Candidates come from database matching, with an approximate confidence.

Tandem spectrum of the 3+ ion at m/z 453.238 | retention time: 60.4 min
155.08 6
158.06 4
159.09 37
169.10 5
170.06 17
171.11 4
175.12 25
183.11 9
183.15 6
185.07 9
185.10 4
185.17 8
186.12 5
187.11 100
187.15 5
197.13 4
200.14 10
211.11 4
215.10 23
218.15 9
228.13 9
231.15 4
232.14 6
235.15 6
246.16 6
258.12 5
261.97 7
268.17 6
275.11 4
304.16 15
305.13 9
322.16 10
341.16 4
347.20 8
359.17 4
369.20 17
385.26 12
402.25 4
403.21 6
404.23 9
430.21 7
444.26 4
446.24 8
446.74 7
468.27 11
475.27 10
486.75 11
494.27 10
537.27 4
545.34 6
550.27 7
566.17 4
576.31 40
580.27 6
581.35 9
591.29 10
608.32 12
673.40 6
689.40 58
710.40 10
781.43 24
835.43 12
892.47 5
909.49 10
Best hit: WYVQAELVHGR
Reliability: 99%
Chemical formula: C63H92N18O16
Theoretical neutral mass: 1356.6939 Da
Intensity explained: 25%
Cleavages seen: 8 of 10
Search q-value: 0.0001
Observed mass: 1356.692 Da
Stretches of unproven order: W1-V3
Fragment ions: 175.12 -> y1, 232.14 -> y2, 369.20 -> y3, 185.10 -> y3++, 468.27 -> y4, 581.35 -> y5, 710.40 -> y6, 781.43 -> y7, 909.49 -> y8, 892.47 -> y8-NH3, 446.24 -> y8-H2O++, 446.74 -> y8-NH3++, 322.16 -> a2, 159.09 -> imm(W)
Probable second peptide in the scan: DVITAWAK, charge 2, m/z 452.25; its peaks: 215.10 -> b2, 218.15 -> y2, 404.23 -> y3, 475.27 -> y4, 576.31 -> y5, 689.40 -> y6

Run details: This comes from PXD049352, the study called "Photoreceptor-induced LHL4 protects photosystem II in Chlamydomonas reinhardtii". The sample was prepared from Chlamydomonas reinhardtii. Digestion was done with trypsin. MS used: Orbitrap Exploris 480.